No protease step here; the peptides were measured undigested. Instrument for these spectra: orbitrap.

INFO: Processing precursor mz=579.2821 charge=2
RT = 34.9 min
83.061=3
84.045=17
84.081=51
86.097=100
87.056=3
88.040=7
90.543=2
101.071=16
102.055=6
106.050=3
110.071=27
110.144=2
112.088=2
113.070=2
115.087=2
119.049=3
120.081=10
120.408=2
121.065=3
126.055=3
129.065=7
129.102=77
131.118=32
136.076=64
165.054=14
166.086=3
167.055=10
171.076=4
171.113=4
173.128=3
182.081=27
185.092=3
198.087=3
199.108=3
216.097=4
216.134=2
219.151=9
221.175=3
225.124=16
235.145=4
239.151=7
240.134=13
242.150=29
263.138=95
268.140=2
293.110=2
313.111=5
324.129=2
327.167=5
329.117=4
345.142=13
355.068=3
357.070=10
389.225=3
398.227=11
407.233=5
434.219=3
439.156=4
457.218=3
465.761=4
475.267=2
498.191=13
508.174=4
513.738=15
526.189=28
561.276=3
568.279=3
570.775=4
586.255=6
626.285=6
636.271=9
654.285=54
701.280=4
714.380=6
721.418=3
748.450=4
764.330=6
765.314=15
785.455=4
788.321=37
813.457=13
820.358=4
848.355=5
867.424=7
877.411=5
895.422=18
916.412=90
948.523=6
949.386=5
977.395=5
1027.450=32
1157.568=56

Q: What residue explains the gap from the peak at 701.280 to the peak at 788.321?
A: Spacing 87.041 -> serine (S), residue mass 87.032.

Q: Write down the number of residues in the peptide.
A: It has 10 residues.

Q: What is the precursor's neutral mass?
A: 1156.550 Da. Working: subtract the proton mass 1.00728 from the m/z, then multiply by 2.

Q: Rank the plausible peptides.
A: IQKSDEGHPF (confidence 0.99)

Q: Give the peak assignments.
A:
immonium E-H2O: 84.05
immonium K-NH3: 84.08
immonium L/I: 86.10
immonium D: 88.04
immonium Q: 101.07
immonium E: 102.06
immonium H: 110.07
immonium F: 120.08
y1: 166.09
b2-NH3: 225.12
b2: 242.15
y2: 263.14
internal-EGH: 324.13
internal-DEGH: 439.16
y4: 457.22
y9-H2O²⁺: 513.74
y5: 586.26
y6: 701.28
y7: 788.32
a8: 867.42
b8-H2O: 877.41
b8: 895.42
y8: 916.41
y9-NH3: 1027.45